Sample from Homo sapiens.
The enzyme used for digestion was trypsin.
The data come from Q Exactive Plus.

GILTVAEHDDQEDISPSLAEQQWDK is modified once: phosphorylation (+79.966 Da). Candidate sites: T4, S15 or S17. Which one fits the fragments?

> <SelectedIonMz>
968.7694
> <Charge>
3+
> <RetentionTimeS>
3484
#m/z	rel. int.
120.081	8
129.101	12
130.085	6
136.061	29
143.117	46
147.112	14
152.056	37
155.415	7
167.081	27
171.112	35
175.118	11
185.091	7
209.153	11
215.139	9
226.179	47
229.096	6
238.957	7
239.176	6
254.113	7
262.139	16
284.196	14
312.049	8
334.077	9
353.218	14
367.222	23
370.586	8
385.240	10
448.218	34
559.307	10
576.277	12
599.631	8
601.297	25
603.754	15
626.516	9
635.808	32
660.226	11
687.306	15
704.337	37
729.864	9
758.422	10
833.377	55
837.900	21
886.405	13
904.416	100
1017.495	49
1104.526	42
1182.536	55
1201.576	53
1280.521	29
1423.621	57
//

Evidence: y10 2+ at 601.297, y9 at 1104.526 and y10 at 1201.576. Fits S15. Does not fit S17. Checked against b4 at 385.240 and b13 at 1423.621: S15 fits, no fit for T4. The peptide is GILTVAEHDDQEDIS[+79.9663]PSLAEQQWDK; the site is S15.

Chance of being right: 0.98
Labelled peaks: y1 (147.112); y2 (262.139); y3 (448.218); y4 (576.277); y5 (704.337); y6 (833.377); y7 (904.416); y8 (1017.495); y9 (1104.526); y10 (1201.576); y10 2+ (601.297); b2 (171.112); b3 (284.196); b4 (385.240); b13 (1423.621); y1-H2O (129.101); y1-NH3 (130.085); y5-NH3 (687.306); y7-H2O (886.405); y11-H3PO4 2+ (635.808); a2 (143.117); int(PS-H2O) (167.081); int(PS) (185.091); int(LT) (215.139)